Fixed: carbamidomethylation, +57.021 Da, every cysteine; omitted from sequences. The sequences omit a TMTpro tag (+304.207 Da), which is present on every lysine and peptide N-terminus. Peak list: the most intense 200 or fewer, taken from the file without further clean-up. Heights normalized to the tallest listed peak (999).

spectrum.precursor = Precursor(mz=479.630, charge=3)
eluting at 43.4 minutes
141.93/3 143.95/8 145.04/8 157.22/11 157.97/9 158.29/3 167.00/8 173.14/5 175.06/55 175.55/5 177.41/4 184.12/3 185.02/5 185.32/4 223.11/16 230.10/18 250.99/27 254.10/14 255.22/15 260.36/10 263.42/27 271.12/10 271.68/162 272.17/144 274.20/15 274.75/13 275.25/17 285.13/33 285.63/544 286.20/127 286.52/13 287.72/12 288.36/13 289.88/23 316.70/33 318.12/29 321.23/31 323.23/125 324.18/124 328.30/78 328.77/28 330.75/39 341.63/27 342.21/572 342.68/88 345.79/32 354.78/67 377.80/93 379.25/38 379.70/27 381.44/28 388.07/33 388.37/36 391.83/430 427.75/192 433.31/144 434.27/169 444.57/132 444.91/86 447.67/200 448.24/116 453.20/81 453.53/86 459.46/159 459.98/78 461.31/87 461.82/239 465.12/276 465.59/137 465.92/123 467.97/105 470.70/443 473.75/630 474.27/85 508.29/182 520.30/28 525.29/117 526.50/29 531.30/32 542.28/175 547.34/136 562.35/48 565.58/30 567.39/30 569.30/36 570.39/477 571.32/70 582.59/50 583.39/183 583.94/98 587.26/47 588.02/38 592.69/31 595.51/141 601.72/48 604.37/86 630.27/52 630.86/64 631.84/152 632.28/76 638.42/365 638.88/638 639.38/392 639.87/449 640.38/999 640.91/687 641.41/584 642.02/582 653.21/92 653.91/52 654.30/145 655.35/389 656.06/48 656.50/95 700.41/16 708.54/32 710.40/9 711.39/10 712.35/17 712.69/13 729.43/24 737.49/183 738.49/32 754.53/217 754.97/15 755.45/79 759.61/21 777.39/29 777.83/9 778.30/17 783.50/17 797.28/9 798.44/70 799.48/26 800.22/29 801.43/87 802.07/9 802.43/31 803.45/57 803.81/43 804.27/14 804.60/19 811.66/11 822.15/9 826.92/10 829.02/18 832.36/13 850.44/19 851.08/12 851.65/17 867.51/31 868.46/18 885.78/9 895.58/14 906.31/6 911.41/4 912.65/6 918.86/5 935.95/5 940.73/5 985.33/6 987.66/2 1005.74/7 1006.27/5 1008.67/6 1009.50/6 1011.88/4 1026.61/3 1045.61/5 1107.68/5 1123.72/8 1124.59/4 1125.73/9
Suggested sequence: AGHIVLNRPR
Match probability: 0.99
Modifications: only the fixed ones | Calculated monoisotopic mass: 1435.8697 Da | Protein: 3-hydroxyisobutyryl-CoA hydrolase (KY5_0408, A0A291Q1R3) | Protein positions: 25-34 | Order taken from the database: N7-R8
Explained peaks: p-H2O+++ = 473.75, b4++ = 342.21, b3++ = 285.63, b3 = 570.39, b5++ = 391.83, y5 = 655.35, y6 = 754.53, b8++ = 583.39, y6-NH3 = 737.49, y4 = 542.28, y7++ = 434.27, y4++ = 271.68, b9++ = 631.84, y2 = 272.17, b2 = 433.31, y4-NH3 = 525.29, b6++ = 448.24, y6++ = 377.80, y5++ = 328.30, b3 M+1 = 571.32, y1 = 175.06, y6-NH3 M+1 = 738.49, y9++ = 531.30, y7 = 867.51, y7 M+1 = 868.46

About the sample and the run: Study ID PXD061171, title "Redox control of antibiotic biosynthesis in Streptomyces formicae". The analysed material came from Streptomyces formicae. The proteins underwent trypsin digestion. MS2 spectra: CID, acquired on Orbitrap Eclipse. Fragment masses are of low resolution, good to about 0.5 m/z.